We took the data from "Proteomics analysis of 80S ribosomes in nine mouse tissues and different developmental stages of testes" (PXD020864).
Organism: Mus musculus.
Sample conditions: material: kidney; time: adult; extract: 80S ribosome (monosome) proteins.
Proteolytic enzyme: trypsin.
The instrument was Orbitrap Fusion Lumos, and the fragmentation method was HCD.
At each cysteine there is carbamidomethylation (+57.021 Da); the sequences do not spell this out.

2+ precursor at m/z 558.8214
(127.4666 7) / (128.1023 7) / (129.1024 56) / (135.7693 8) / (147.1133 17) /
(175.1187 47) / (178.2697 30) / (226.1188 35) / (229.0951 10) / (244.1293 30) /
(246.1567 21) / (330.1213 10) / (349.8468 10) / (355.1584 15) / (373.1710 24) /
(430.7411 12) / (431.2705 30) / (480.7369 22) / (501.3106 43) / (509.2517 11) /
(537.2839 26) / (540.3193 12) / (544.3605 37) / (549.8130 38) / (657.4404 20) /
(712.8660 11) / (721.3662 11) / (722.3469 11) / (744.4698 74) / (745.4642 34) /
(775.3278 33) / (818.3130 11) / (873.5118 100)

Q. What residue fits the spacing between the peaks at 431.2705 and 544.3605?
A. The interval measures 113.0900 and matches leucine or isoleucine (L/I), residue mass 113.0841.

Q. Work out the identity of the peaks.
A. 175.1187 [y1 +R]; 431.2705 [y4 +AGK]; 544.3605 [y5 +L]; 657.4404 [y6 +L]; 744.4698 [y7 +S]; 873.5118 [y8 +E]; 501.3106 [y9^2 +K]; 244.1293 [b2 +DK]; 373.1710 [b3 +E]; 226.1188 [b2-H2O]; 355.1584 [b3-H2O]; 549.8130 [precursor-H2O^2]

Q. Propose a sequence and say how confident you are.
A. DKESLLAGKR
Estimated probability: 99%
Competing matches: none

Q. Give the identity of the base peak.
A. m/z 873.5118: y8, the last 8 residues (ESLLAGKR), charge 1+.

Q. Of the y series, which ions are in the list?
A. y1, y4, y5, y6, y7, y8 and y9.

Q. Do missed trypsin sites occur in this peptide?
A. 2 found, after K2 and K9.